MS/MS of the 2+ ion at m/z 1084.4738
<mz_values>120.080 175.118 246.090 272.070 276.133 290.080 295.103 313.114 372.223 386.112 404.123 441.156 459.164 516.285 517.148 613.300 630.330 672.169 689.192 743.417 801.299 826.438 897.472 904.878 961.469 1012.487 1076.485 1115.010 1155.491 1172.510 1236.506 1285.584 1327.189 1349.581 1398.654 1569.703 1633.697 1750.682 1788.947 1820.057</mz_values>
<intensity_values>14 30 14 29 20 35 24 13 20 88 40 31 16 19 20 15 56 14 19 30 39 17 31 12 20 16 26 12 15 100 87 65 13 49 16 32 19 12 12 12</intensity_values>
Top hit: EC[Carbamidomethyl]NMGNLIC[Carbamidomethyl]DAM[Oxidation]INNNLR (high)
Monoisotopic mass: 2166.9279 Da | Precursor error: +2.4 ppm | Intensity explained: 36% | Bond coverage: 6 of 17 | Species: Homo sapiens | Residues whose order the peaks leave open: E1-C2, M4-M12, N15-L17
Assigned peaks:
y1 175.118
b2-H2O 272.070
b2 290.080
b3-H2O 386.112
b3 404.123
y4 516.285
b4-H2O 517.148
y5-NH3 613.300
y5 630.330
b6-NH3 689.192
y6 743.417
b7-H2O 801.299

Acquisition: The sample originates from Homo sapiens. Sample details: clinical group: histologically normal; time: adult; material: ovary; extract: basic reversed-phase peptide fractionation; method: basic reversed-phase fractionation, LTQ Orbitrap Elite; fraction: 11. Proteolysis: trypsin. Which fragmentation method? HCD.